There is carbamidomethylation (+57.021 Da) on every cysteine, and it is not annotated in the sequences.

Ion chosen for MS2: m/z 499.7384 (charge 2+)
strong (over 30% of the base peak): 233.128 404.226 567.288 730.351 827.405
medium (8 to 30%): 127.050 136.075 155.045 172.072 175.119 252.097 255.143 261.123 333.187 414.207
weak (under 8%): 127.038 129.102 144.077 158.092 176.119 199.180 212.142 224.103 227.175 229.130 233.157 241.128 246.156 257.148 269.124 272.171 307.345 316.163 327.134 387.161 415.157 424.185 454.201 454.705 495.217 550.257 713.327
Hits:
- GNPYYASAR - secure
Mods: none | Calculated mass: 997.4617 Da | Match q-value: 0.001 | Protein: Propionyl CoA carboxylase beta subunit (lpg1827, Q5ZUH1) | Location: 489-497 | Organism: Legionella pneumophila | Neutral mass: 997.462 Da | Residues whose order the peaks leave open: G1-N2
Peak annotations:
| m/z | ion |
|---|---|
| 567.288 | y_5 |
| 730.351 | y_6 |
| 233.128 | internal PY-CO |
| 827.405 | y_7 |
| 404.226 | y_4 |
| 261.123 | internal PY |
| 414.207 | y_7^2 |
| 175.119 | y_1 |
| 172.072 | b_2 |
| 155.045 | b_2-NH3 |
| 136.075 | Imm-Y |
| 252.097 | b_3-NH3 |
| 333.187 | y_3 |
| 424.185 | internal PYY |
| 316.163 | y_3-NH3 |
| 415.157 | b_4-NH3 |
| 241.128 | a_3 |
| 269.124 | b_3 |
| 229.130 | y_2-NH3 |
| 158.092 | y_1-NH3 |
| 713.327 | y_6-NH3 |
| 246.156 | y_2 |
| 327.134 | internal YY |
| 550.257 | y_5-NH3 |
| 144.077 | a_2 |

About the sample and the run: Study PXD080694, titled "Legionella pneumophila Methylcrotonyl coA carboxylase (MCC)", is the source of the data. The study covers Legionella pneumophila subsp. pneumophila and Legionella pneumophila subsp. pneumophila str. Philadelphia 1. Endogenous methylcrotonyl-CoA carboxylase from Legionella pneumophila was purified by affinity chromatography and resolved by SDS-PAGE. Excised gel bands were analysed by mass spectrometry to confirm the protein components identified in the cryo-EM structure. Experimental condition: strain: Philadelphia 1 (ATCC 33152); extract: StrepXT affinity purification, SDS-PAGE gel band. Proteolytic enzyme: trypsin. Recorded on Orbitrap Exploris 240.